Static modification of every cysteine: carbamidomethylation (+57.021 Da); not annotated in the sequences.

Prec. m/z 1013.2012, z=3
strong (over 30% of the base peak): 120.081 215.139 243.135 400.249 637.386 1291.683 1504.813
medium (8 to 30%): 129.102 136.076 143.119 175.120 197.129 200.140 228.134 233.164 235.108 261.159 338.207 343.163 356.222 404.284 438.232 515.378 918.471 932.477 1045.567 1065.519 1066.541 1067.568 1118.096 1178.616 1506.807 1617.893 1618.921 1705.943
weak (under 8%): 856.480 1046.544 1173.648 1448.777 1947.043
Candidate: EILFSVDSSINQSIGGVILFHETLYQK, 90%
PTMs: none; Elemental formula: C139H217N33O43; Cleavages seen: 10 of 26; From protein: Fructose-bisphosphate aldolase B (ALDOB, P05062); Residues: 61-87; Protein's organism: Homo sapiens; Order not shown by the fragments: E1-I2, F4-I10, N11-S13, G15-V17, H21-L24, Y25-K27
Peak identities:
| m/z | ion |
|---|---|
| 438.232 | y3 |
| 918.471 | y7 |
| 1065.519 | y8 |
| 1178.616 | y9 |
| 1291.683 | y10 |
| 1504.813 | y13 |
| 1617.893 | y14 |
| 1947.043 | y17 |
| 243.135 | b2 |
| 356.222 | b3 |
| 129.102 | y1-H2O |
| 338.207 | b3-H2O |
| 215.139 | a2 |
| 200.140 | internal IN-CO |
| 228.134 | internal IN |
| 233.164 | internal LF-CO |
| 235.108 | internal FS |
| 261.159 | internal LF |
| 120.081 | imm. F |
| 136.076 | imm. Y |

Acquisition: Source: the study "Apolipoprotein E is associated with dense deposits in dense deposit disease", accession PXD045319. This sample is of Homo sapiens origin. Experimental condition: material: laser-microdissected glomeruli (FFPE kidney biopsy). Proteins were subjected to digestion with trypsin.